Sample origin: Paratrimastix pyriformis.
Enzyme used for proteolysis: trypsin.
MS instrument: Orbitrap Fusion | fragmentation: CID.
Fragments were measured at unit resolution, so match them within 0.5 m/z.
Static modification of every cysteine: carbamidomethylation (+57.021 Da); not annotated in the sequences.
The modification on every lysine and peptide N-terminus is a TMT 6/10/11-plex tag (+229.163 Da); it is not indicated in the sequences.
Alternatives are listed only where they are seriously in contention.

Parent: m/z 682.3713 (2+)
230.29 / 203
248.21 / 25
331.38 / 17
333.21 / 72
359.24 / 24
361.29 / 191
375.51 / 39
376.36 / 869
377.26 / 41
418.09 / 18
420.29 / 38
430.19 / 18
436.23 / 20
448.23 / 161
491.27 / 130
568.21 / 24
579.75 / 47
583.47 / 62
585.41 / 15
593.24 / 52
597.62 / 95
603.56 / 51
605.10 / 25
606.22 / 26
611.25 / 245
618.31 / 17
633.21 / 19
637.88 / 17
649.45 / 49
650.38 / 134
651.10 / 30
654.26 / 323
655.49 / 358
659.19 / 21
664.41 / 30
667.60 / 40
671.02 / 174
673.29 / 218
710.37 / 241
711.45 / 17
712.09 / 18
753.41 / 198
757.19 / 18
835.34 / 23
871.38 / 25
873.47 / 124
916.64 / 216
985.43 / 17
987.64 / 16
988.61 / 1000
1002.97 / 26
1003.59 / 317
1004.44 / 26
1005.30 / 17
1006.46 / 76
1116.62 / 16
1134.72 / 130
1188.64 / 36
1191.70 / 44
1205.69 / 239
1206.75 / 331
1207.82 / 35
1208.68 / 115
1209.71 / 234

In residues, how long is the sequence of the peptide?
7 residues long.

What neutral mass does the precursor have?
1362.728 Da. Working: subtract the proton mass 1.00728 from the m/z, then multiply by 2.

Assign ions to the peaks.
  376.36 y1 +K
  491.27 y2 +D
  654.26 y3 +Y
  753.41 y4 +V
  916.64 y5 +Y
  1003.59 y6 +S
  361.29 b1 +M
  448.23 b2 +S
  611.25 b3 +Y
  710.37 b4 +V
  873.47 b5 +Y
  988.61 b6 +D
  359.24 y1-NH3
  593.24 b3-H2O
  333.21 a1
  420.29 a2
  583.47 a3
  673.29 precursor-H2O²⁺
  711.45 b4+i
  1004.44 y6+i

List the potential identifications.
MSYVYDK
Confidence: 99%

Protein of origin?
Vesicle-associated membrane protein 7B (PAPYR_5991, A0ABQ8UK34), residues 43 to 49.

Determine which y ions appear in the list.
y1, y2, y3, y4, y5 and y6.